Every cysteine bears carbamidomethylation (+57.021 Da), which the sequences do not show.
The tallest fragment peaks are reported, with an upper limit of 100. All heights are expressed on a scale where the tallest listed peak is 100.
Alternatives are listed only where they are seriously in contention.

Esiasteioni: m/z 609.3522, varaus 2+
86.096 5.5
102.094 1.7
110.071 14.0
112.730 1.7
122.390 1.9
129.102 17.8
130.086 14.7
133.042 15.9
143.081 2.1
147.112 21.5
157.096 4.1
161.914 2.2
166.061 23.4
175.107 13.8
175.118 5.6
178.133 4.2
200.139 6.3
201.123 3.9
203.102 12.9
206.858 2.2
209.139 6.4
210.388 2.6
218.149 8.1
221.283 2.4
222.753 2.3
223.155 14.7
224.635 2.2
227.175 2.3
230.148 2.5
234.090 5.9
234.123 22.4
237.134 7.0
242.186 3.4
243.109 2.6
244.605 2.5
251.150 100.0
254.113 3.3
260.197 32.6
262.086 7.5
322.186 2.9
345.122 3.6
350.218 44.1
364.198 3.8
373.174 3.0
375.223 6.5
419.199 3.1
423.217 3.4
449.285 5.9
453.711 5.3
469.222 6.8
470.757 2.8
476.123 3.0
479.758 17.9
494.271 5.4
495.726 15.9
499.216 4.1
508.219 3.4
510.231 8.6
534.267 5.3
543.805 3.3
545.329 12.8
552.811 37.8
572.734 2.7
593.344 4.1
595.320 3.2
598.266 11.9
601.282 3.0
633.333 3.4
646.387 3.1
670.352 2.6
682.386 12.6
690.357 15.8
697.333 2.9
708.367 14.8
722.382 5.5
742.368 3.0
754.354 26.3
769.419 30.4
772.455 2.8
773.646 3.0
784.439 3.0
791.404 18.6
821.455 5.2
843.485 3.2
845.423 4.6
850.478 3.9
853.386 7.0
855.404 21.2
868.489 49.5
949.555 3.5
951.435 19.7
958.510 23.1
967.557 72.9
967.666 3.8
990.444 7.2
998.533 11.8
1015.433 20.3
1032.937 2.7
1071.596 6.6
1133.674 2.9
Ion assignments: 147.112 is y1 +K | 260.197 is y2 +L | 375.223 is y3 +D | 545.329 is y5 +GI | 682.386 is y6 +H | 769.419 is y7 +S | 868.489 is y8 +V | 967.557 is y9 +V | 552.811 is y10^2 +H | 251.150 is b2 +LH | 350.218 is b3 +V | 449.285 is b4 +V | 843.485 is b8 | 958.510 is b9 +D | 479.758 is b9^2 | 1071.596 is b10 +L | 129.102 is y1-18 | 130.086 is y1-17 | 242.186 is y2-18 | 850.478 is y8-18 | 543.805 is y10-18^2 | 470.757 is b9-18^2 | 223.155 is a2 | 209.139 is int(HV-28) | 237.134 is int(HV) | 86.096 is imm. L/I | 110.071 is imm. H
Assignment: LHVVSHGIDLK
ID confidence: 99%
Modified residues: none
Calculated monoisotopic mass: 1216.6928 Da
Mass error: -2.4 ppm
Share of listed intensity explained: 54%
Backbone bonds with an ion: 9 of 10
Precursor neutral mass: 1216.690 Da
Residues the ladder does not order: G7-I8

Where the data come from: The sample was obtained from Prevotella intermedia ATCC 25611 = DSM 20706. Sample conditions: strain: ATCC 25611. Cleavage enzyme: trypsin. The instrument used was Orbitrap Fusion Lumos.